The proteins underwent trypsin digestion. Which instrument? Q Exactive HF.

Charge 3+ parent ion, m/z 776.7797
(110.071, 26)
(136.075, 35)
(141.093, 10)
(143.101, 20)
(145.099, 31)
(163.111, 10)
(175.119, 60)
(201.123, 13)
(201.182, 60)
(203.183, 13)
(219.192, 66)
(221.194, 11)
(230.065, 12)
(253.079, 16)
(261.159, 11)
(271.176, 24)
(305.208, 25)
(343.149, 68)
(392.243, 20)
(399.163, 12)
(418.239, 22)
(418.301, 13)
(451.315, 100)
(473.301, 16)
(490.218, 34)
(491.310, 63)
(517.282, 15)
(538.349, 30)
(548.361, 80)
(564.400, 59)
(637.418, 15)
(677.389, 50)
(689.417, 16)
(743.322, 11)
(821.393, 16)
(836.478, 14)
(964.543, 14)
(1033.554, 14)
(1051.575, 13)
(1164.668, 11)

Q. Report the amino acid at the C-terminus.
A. Lysine, symbol K.

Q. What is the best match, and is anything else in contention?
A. (itraq8)-SVPTFQSLQEETLIK(itraq8), confident

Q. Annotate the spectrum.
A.
ion	m/z
y1	451.315
b2	491.310
y2	564.400
b1	392.243
b2-18	473.301
b4	689.417
b5	836.478
b7-18	1033.554
b6	964.543
b7	1051.575
b8	1164.668

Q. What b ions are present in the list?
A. b1, b2, b4, b5, b6, b7 and b8.

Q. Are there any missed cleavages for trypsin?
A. No missed sites.

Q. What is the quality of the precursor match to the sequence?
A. Calculation gives m/z 776.7805, hence an error of -1.1 ppm.